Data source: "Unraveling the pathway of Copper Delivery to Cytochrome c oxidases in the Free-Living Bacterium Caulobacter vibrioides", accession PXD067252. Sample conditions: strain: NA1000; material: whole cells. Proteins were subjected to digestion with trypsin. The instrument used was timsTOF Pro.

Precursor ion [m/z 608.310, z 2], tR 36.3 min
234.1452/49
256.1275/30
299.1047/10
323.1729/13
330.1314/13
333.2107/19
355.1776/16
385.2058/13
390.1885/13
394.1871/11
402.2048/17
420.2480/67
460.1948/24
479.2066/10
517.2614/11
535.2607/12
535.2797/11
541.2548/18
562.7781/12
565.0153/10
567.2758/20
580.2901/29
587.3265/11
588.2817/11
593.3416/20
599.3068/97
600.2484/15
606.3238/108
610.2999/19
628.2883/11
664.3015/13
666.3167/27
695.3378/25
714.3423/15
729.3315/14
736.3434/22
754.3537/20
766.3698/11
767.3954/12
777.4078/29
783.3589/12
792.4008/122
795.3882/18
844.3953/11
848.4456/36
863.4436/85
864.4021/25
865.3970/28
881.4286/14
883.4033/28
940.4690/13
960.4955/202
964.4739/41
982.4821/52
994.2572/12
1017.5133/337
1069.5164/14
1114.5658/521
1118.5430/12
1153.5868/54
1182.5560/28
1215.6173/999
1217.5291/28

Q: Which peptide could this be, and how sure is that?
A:
1. TPGPAWWSVSK: firm

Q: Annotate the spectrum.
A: y2 = 234.1452 | y3 = 333.2107 | y4 = 420.2480 | y5 = 606.3238 | y6 = 792.4008 | y7 = 863.4436 | y8 = 960.4955 | y9 = 1017.5133 | y10 = 1114.5658 | b3 = 256.1275 | b6 = 610.2999 | b8 = 883.4033 | b9 = 982.4821 | b10 = 1069.5164 | b8-H2O = 865.3970 | b9-H2O = 964.4739 | precursor-H2O(2+) = 599.3068 | precursor = 1215.6173 | internal PGPA = 323.1729 | internal PAW = 355.1776 | internal WWS = 460.1948 | internal PAWW = 541.2548 | internal PAWWS = 628.2883

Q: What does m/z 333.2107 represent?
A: The signal at m/z 333.2107 is annotated y3: the last 3 residues (VSK), charge 1+.